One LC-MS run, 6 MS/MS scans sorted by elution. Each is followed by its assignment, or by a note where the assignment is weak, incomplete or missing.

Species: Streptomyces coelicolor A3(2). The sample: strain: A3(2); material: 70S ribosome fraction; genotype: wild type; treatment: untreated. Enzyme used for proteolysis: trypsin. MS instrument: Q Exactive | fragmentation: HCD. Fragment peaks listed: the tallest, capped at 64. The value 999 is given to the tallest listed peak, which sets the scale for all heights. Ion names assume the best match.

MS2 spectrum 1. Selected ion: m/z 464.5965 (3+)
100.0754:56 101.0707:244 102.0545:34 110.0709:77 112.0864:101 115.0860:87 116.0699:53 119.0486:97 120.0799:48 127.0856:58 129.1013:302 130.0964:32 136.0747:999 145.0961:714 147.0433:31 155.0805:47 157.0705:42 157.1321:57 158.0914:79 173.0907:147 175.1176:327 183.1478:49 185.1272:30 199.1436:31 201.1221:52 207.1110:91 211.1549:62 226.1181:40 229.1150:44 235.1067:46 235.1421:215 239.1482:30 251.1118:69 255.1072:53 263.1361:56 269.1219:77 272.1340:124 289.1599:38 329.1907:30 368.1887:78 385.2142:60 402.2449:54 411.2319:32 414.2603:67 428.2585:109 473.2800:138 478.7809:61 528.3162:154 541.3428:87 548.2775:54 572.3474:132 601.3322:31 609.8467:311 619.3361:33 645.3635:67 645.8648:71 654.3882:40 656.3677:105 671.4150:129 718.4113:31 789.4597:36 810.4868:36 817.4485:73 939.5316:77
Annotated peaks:
- 175.1176: y1 +R
- 289.1599: y2 +N
- 402.2449: y3 +I
- 473.2800: y4 +A
- 572.3474: y5 +V
- 671.4150: y6 +V
- 414.2603: y7^2 +R
- 478.7809: y8^2 +E
- 528.3162: y9^2 +V
- 609.8467: y10^2 +Y
- 645.3635: y11^2 +A
- 173.0907: b2 +TA
- 158.0914: y1-17
- 272.1340: y2-17
- 385.2142: y3-17
- 654.3882: y6-17
- 810.4868: y7-17
- 939.5316: y8-17
- 601.3322: y10-17^2
- 155.0805: b2-18
- 145.0961: a2
- 157.1321: internal AI-28
- 185.1272: internal AI
- 199.1436: internal VV
- 201.1221: internal VE-28
- 207.1110: internal AY-28
- 229.1150: internal VE
- 235.1067: internal AY
- 235.1421: internal YV-28
- 263.1361: internal YV
- 548.2775: internal YVER
- 102.0545: E immonium
- 112.0864: R-17 immonium
- 136.0747: Y immonium
- 645.8648: y11^2 13C
First choice: TAYVERVVAINR with an M+1 precursor (prob. 0.99)
Share of listed intensity explained: 69%
Backbone bonds with an ion: 11 of 11
Organism: Streptomyces coelicolor
Observed mass: 1390.768 Da (M+1 peak)

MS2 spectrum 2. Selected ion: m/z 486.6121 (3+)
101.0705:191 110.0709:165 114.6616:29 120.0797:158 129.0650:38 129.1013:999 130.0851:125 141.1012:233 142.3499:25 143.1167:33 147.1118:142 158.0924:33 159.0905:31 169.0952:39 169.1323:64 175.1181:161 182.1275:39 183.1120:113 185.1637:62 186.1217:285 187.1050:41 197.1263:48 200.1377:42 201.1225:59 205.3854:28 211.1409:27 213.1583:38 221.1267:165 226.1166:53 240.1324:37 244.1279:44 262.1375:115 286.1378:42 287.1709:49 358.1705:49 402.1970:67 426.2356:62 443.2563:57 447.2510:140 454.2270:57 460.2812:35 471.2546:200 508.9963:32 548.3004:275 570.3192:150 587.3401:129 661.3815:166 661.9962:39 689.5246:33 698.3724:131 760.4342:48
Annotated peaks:
- 147.1118: y1 +K
- 262.1375: y2 +D
- 447.2510: y4 +GK
- 548.3004: y5 +T
- 661.3815: y6 +I
- 186.1217: b1 +[Carbamidomethyl]-K
- 358.1705: b3 +GD
- 471.2546: b4 +L
- 570.3192: b5 +V
- 698.3724: b6 +Q
- 129.1013: y1-18
- 130.0851: y1-17
- 244.1279: y2-18
- 187.1050: y3-17^2
- 226.1166: b2-17
- 454.2270: b4-17
- 443.2563: a4
- 286.1378: internal GDL
- 287.1709: internal TGK
- 402.1970: internal TGKD
- 101.0705: Q immonium
First choice: [Carbamidomethyl]-KGDLVQVITGKDK (prob. 0.75) or K[Carbamidomethyl]GDLVQVITGKDK (prob. 0.15)
Organism: Streptomyces coelicolor
Observed mass: 1456.814 Da

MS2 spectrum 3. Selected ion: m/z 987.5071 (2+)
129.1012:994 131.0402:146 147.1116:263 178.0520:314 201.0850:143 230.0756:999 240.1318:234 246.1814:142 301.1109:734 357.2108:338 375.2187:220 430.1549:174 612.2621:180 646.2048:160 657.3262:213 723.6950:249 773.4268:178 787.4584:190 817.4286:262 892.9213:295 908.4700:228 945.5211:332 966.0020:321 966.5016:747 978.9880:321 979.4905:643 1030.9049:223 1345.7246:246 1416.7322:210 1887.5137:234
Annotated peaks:
- 147.1116: y1 +K
- 246.1814: y2 +V
- 375.2187: y3 +E
- 817.4286: y9
- 945.5211: y10 +K
- 1345.7246: y14
- 1416.7322: y15 +A
- 908.4700: y19^2
- 230.0756: b2 +[Carbamyl]-DA
- 301.1109: b3 +A
- 430.1549: b4 +E
- 129.1012: y1-18
- 357.2108: y3-18
- 612.2621: b6-17
- 978.9880: precursor-17^2
- 201.0850: internal AE
- 979.4905: precursor-17^2 13C
First choice: [Carbamyl]-DAAEKAAESLKGAGASVEVK (prob. 0.40)
Observed mass: 1973.000 Da

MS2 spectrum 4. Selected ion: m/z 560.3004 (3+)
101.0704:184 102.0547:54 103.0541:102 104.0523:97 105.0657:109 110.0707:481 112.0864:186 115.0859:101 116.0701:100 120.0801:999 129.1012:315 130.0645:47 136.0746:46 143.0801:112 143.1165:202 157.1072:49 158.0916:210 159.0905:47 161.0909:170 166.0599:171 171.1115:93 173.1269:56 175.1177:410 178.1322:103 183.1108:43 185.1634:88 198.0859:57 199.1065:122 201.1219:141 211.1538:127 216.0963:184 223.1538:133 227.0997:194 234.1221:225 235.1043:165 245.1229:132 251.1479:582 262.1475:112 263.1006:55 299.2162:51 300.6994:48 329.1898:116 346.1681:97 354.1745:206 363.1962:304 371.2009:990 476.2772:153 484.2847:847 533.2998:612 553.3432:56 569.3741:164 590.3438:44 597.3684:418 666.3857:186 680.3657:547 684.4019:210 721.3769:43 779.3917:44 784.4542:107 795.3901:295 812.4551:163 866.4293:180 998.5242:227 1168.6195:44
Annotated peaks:
- 175.1177: y1 +R
- 262.1475: y2 +S
- 363.1962: y3 +T
- 476.2772: y4 +I
- 533.2998: y5 +G
- 680.3657: y6 +F
- 795.3901: y7 +D
- 866.4293: y8 +A
- 371.2009: b3 +RVD
- 484.2847: b4 +I
- 597.3684: b5 +L
- 684.4019: b6 +S
- 812.4551: b7 +Q
- 998.5242: b9 +AD
- 157.1072: y1-18
- 158.0916: y1-17
- 245.1229: y2-17
- 346.1681: y3-17
- 120.0801: b2-17^2
- 354.1745: b3-17
- 666.3857: b6-18
- 569.3741: a5
- 143.1165: internal GI-28
- 171.1115: internal GI
- 173.1269: internal LS-28
- 183.1108: internal LS-18
- 198.0859: internal SQ-18
- 201.1219: internal LS
- 216.0963: internal SQ
- 235.1043: internal DF-28
- 263.1006: internal DF
- 101.0704: Q immonium
- 112.0864: R-17 immonium
First choice: RVDILSQADFGITSR with an M+1 precursor (prob. 0.99)
Share of listed intensity explained: 69%
Backbone bonds with an ion: 12 of 14
Organism: Streptomyces coelicolor
Observed mass: 1677.879 Da (M+1 peak)

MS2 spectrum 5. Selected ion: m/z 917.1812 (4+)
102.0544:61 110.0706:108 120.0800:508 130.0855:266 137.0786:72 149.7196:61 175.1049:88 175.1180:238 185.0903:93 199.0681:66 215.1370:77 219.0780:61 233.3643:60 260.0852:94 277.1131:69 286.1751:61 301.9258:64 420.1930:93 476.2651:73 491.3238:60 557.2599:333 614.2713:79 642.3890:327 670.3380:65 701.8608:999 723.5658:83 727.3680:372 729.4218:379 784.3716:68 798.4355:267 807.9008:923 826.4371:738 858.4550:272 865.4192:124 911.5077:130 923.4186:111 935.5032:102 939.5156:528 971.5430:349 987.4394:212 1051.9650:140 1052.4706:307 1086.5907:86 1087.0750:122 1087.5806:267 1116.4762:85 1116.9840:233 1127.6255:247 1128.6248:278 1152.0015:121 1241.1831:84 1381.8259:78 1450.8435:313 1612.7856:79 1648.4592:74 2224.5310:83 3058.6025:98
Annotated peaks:
- 175.1180: y1 +R
- 701.8608: y13^2
- 807.9008: y15^2 +PD
- 865.4192: y16^2 +D
- 987.4394: y18^2 +ED
- 1051.9650: y19^2 +E
- 1116.4762: y20^2 +E
- 1152.0015: y21^2 +A
- 557.2599: b5
- 670.3380: b6 +L
- 727.3680: b7 +G
- 826.4371: b8 +V
- 939.5156: b9 +L
- 1086.5907: b10 +F
- 798.4355: a8
- 219.0780: internal M[Oxidation]A
- 277.1131: internal FE
- 102.0544: E immonium
- 120.0800: F immonium
- 1052.4706: y19^2 13C
- 1116.9840: y20^2 13C
First choice: GRIDDLGVLFEM[Oxidation]AEEEDDPDTRAEAESELAAVR with an M+1 precursor (prob. 0.90)
Share of listed intensity explained: 57%
Backbone bonds with an ion: 14 of 32
Organism: Streptomyces coelicolor
Observed mass: 3664.696 Da (M+1 peak)

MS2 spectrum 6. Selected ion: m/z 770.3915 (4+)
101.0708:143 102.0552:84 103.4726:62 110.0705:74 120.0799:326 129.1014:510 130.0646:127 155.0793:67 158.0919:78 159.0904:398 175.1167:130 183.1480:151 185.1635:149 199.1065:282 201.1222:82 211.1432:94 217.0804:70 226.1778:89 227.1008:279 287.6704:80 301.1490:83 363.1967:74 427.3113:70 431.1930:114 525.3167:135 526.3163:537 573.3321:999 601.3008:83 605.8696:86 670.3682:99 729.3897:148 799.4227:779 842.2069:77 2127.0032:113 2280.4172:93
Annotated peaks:
- 175.1167: y1 +R
- 363.1967: y3 +TS
- 573.3321: y5 +PL
- 799.4227: y7 +PE
- 729.3897: b7
- 158.0919: y1-17
- 183.1480: internal PL-28
- 199.1065: internal PE-28
- 211.1432: internal PL
- 217.0804: internal SE
- 227.1008: internal PE
- 431.1930: internal PEGF
- 101.0708: Q immonium
- 102.0552: E immonium
- 120.0799: F immonium
- 159.0904: W immonium
First choice: KAPEGFVAWSESTFDKLIGSQPEPLTSR with an M+1 precursor (prob. 0.60)
Observed mass: 3077.537 Da (M+1 peak)